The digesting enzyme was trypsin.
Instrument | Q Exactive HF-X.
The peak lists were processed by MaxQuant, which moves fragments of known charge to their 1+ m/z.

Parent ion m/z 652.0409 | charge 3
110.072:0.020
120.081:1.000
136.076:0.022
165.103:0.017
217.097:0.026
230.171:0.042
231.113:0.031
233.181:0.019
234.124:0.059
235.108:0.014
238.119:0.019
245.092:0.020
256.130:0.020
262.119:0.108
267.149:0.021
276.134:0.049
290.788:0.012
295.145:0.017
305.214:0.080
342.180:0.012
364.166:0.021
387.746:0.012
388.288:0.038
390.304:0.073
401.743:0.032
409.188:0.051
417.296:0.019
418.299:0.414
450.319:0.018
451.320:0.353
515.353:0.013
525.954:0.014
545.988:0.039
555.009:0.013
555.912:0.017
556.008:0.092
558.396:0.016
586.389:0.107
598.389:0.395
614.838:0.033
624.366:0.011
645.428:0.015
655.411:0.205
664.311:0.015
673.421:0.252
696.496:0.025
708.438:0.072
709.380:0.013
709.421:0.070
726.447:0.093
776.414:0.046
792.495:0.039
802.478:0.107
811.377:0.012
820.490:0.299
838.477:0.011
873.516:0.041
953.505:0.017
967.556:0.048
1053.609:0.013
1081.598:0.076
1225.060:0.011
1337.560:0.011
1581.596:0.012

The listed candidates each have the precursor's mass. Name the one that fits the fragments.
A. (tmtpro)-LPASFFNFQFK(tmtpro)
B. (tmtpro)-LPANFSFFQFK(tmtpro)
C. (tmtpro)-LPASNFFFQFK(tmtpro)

The answer is A. b and y ions that find a matching peak: 11 for A, 8 for B and 9 for C.

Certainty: firm
Fragment annotation:
ion	m/z
y1	451.320
y2	598.389
y3	726.447
y4	873.516
b1	418.299
b2	515.353
b3	586.389
b4	673.421
b5	820.490
b6	967.556
b7	1081.598
y3-H2O	708.438
y3-NH3	709.421
b4-H2O	655.411
b5-H2O	802.478
a1	390.304
a3	558.396
a4	645.428
a5	792.495
a7	1053.609
internal SF-H2O	217.097
internal FN-CO	234.124
internal SF	235.108
internal PAS-H2O	238.119
internal PAS	256.130
internal FN	262.119
internal FF-CO	267.149
internal FQ	276.134
internal FF	295.145
internal FFN	409.188
internal PASFFN	664.311
imm F	120.081
whole tag	305.214